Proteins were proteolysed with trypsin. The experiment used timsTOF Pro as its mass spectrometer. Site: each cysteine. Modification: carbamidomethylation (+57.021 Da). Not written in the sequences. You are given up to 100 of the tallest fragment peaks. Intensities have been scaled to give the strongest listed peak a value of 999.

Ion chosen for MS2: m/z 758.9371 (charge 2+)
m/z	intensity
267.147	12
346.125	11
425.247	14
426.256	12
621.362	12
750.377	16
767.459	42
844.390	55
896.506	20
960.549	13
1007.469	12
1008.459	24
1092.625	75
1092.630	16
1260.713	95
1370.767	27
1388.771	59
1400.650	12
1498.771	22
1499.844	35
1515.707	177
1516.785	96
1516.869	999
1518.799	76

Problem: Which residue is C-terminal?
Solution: Lysine [K].

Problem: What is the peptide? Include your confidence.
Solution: KQPAPVEPLPALEK
Confidence: 99%

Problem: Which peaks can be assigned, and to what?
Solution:
ion	m/z
b4	425.247
b6	621.362
y7	767.459
y8	896.506
b9	960.549
y10	1092.630
y12	1260.713
b13	1370.767
y13	1388.771
precursor	1516.869

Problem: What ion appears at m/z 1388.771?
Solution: The ion at m/z 1388.771 is y13, corresponding to the last 13 residues (QPAPVEPLPALEK), charge 1+.

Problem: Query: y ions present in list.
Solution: y7, y8, y10, y12 and y13.

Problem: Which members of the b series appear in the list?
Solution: b4, b6, b9 and b13.